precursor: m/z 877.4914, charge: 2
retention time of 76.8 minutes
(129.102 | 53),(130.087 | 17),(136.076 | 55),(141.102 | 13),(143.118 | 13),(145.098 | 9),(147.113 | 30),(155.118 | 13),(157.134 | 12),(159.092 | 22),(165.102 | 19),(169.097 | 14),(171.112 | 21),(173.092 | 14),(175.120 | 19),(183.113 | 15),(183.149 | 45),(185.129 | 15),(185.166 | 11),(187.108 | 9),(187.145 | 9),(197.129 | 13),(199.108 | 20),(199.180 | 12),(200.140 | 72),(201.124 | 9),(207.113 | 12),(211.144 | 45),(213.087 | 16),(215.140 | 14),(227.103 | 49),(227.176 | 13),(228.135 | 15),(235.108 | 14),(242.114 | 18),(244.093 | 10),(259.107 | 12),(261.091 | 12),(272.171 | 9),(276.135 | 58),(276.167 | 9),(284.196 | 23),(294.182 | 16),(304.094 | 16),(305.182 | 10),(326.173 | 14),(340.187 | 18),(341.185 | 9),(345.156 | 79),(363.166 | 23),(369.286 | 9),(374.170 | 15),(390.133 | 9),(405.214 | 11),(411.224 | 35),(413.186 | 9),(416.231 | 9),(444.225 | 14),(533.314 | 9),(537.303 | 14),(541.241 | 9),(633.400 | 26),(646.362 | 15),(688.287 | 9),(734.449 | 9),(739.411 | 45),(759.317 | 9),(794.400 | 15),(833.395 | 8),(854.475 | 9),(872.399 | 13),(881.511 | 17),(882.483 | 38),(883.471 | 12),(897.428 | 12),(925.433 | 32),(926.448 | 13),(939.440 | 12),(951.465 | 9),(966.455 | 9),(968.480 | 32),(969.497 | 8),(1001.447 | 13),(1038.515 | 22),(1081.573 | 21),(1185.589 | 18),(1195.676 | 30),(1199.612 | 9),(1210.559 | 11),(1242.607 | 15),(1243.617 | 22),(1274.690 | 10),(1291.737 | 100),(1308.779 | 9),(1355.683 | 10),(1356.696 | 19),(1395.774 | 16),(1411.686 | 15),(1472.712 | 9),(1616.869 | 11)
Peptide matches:
* TASVSISNIFTPYLLK (good, 95%)
Mods: none; Calculated monoisotopic mass: 1752.9662 Da; Intensity explained: 25%; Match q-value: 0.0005; Measured neutral mass: 1752.968 Da; Residues whose order the peaks leave open: T1-A2, S3-V4, S7-I9, P12-L15
Interpreted peaks:
m/z 129.102: y1-H2O+
m/z 130.087: y1-NH3+
m/z 136.076: imm Y
m/z 145.098: a2+
m/z 147.113: y1+
m/z 173.092: b2+
m/z 242.114: b3-H2O+
m/z 341.185: b4-H2O+
m/z 633.400: y5+
m/z 646.362: y11-NH3++
m/z 734.449: y6+
m/z 739.411: y13-NH3++
m/z 881.511: y7+
m/z 1195.676: y10+
m/z 1291.737: y11-NH3+
m/z 1308.779: y11+
m/z 1395.774: y12+

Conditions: Source organism: Maribacter sp. MAR_2009_72. The sample: strain: MAR_2009_72 (DSM 29384); material: cells; medium: HaHa_100V with 0.3 g/L casamino acids; treatment: galactose; dose: 2 g/L; time: harvest at OD600 0.25. The digest was prepared with trypsin. Acquired on Q Exactive HF with HCD.